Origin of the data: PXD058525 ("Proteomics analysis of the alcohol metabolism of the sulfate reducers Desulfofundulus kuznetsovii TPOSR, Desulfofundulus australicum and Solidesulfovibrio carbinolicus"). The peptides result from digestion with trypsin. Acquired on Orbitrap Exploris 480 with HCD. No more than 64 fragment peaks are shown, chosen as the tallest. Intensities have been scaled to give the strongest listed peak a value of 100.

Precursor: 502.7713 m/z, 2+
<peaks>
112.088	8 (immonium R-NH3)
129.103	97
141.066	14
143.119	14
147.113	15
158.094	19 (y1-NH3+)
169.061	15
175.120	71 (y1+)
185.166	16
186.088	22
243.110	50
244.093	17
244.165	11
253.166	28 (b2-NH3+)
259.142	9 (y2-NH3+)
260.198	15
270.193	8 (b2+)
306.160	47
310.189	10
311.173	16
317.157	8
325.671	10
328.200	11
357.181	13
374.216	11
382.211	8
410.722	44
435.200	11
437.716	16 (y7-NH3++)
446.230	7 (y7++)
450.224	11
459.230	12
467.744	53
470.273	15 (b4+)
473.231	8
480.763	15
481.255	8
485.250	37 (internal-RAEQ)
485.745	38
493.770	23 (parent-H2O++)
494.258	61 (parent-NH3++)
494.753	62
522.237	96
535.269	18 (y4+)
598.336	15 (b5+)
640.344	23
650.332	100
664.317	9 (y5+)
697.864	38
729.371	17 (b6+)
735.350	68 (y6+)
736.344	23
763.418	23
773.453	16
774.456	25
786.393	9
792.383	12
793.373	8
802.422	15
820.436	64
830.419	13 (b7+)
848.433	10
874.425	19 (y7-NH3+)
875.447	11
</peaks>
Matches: {"LRAEQMTR": "very high"}
Mods: none
Elemental formula: C40H73N15O13S
Theoretical neutral mass: 1003.5233 Da
Error: +4.7 ppm
Matched intensity: 29%
Bond coverage: 7 of 7
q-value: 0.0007
Source protein: Histidine kinase (C3Y92_18395, A0A4P6I4Z7)
Protein positions: 7-14
Measured neutral mass: 1003.528 Da
Order not shown by the fragments: none